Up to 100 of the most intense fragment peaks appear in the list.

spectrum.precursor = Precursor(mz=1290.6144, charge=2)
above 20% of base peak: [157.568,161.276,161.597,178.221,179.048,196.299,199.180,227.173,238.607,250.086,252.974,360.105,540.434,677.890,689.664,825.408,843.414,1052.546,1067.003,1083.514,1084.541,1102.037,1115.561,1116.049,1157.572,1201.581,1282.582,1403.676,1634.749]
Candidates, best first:
1. ILDEDKESTFGYVHGVSGPVVTAC[Carbamidomethyl]	highly likely, 90%
Chemical formula: C113H174N28O39S; Precursor mass error: -2.8 ppm; Matched intensity: 45%; Backbone bonds with an ion: 7 of 23; Organism: Homo sapiens; Precursor neutral mass: 2579.214 Da; Peptide ends: one end was not made by the enzyme; Residues whose order the peaks leave open: D3-E7, S8-V13, G15-V21
Marked peaks: {"y1": 179.048, "y2": 250.086, "y11": 1083.514, "b2": 227.173, "b7": 843.414, "b14": 1634.749, "b21++": 1115.561, "b23++": 1201.581, "b7-H2O": 825.408, "b22-NH3++": 1157.572, "a2": 199.180, "internal-DED": 360.105}

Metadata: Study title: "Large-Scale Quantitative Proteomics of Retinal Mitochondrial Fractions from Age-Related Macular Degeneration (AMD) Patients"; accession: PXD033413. Sample from Homo sapiens. Conditions of this sample: material: retinal pigment epithelium, organelle-enriched fraction; clinical group: early AMD (Minnesota Grading System stage 2). The proteins underwent trypsin digestion. Instrument = Orbitrap Fusion Lumos.